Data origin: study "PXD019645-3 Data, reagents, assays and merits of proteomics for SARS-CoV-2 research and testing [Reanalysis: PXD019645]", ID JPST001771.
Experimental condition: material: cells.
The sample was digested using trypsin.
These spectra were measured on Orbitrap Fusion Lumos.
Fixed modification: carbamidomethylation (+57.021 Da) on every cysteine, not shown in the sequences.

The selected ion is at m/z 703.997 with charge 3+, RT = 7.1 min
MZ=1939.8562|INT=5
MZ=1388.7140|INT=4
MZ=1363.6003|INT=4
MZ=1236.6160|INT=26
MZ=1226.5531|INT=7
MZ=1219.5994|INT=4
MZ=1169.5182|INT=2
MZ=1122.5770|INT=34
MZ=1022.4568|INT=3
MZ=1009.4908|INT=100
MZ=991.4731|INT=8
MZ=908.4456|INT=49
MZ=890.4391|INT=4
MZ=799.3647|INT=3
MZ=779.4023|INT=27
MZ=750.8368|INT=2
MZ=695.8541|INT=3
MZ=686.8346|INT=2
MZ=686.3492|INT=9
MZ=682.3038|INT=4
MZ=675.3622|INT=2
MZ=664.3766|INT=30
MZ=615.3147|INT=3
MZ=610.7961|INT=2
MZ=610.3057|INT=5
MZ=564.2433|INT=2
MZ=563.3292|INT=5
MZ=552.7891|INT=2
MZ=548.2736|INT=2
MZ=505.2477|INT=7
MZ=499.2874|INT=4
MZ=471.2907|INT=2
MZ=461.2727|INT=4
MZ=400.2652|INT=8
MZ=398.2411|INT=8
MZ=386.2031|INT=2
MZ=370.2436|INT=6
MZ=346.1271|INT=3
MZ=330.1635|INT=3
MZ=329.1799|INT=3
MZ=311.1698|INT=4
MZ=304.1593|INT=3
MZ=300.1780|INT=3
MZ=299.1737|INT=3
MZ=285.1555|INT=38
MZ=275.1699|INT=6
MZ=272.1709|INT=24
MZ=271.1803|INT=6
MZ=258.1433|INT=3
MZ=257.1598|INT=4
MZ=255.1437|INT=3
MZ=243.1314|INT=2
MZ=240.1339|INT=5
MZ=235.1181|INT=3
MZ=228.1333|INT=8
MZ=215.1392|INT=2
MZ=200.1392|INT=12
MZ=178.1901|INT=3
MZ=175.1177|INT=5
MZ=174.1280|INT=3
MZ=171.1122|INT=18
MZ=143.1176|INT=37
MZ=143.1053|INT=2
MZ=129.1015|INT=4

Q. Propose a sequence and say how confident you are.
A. AVLDNPHHGFSNSGIMEER
Reliability: almost certain

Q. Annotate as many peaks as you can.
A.
| m/z | ion |
|---|---|
| 143.1176 | a(2) |
| 171.1122 | b(2) |
| 1226.5531 | y(11) |
| 1939.8562 | y(17) |
| 175.1177 | y(1) |
| 682.3038 | y(12)²⁺ |
| 1363.6003 | y(12) |
| 330.1635 | y(5)-H2O²⁺ |
| 1022.4568 | y(9) |
| 304.1593 | y(2) |
| 799.3647 | y(14)²⁺ |
| 1169.5182 | y(10) |
| 750.8368 | y(13)²⁺ |
| 564.2433 | y(4) |
Likely co-fragmented peptide: GLNLTEDTYKPR (2+, m/z 703.87): y(2) 272.1709, b(3) 285.1555, b(4) 398.2411, y(3) 400.2652, b(5) 499.2874, y(4) 563.3292, y(5) 664.3766, y(6) 779.4023, y(7) 908.4456, y(8) 1009.4908, y(9) 1122.5770, y(10) 1236.6160